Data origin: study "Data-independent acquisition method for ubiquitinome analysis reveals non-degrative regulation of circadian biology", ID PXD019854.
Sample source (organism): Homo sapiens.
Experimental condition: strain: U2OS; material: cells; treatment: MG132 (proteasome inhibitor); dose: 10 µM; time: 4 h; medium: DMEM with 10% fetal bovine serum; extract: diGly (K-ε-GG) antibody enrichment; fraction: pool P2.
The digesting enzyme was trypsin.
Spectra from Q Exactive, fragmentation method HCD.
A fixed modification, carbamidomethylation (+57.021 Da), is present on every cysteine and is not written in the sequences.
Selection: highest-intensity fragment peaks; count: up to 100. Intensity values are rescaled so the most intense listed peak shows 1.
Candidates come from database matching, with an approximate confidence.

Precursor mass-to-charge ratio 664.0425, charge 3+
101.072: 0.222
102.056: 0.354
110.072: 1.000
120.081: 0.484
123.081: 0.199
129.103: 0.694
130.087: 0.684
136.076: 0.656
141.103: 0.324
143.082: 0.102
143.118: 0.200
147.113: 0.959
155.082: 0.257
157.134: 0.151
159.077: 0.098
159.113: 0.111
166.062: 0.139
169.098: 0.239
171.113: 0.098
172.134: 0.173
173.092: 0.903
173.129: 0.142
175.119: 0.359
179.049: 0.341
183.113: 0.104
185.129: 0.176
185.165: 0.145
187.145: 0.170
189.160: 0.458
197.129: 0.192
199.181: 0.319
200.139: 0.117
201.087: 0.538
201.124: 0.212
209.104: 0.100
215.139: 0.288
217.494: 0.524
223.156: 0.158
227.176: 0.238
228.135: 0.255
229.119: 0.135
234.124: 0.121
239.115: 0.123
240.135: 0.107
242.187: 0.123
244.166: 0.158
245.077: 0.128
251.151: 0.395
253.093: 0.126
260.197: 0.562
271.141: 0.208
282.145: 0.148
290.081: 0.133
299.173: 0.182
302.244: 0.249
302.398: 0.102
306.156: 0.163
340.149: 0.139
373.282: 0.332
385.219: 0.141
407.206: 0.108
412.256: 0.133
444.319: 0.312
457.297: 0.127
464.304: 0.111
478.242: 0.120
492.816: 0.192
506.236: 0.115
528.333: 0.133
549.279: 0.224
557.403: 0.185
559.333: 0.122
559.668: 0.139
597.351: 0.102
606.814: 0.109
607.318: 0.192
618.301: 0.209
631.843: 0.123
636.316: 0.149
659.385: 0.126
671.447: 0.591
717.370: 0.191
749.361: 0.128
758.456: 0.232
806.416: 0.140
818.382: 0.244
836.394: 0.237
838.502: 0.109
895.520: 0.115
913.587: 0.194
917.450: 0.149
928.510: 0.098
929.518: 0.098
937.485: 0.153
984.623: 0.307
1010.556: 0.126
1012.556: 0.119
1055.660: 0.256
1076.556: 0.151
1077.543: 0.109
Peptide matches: {"AEPAHTAASVAAK[GG]NLALLK": "99%"}
Chemical formula: C87H148N26O27
Monoisotopic mass: 1989.1007 Da
Error: +2.5 ppm
Matched intensity: 46%
Bond coverage: 13 of 18
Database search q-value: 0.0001
Protein's organism: Homo sapiens
Labelled peaks:
147.113,y1
260.197,y2
373.282,y3
187.145,y3++
444.319,y4
557.403,y5
671.447,y6
913.587,y7
457.297,y7++
984.623,y8
492.816,y8++
1055.660,y9
528.333,y9++
895.520,y17++
597.351,y17+++
201.087,b2
506.236,b5
749.361,b8
836.394,b9
1077.543,b12
129.103,y1-H2O
130.087,y1-NH3
242.187,y2-H2O
818.382,b9-H2O
917.450,b10-H2O
173.092,a2
478.242,a5
299.173,NLA internal
306.156,PAH internal
385.219,AAK[GG] internal
407.206,PAHT internal
412.256,NLAL internal
549.279,PAHTAA internal
102.056,E immonium
110.072,H immonium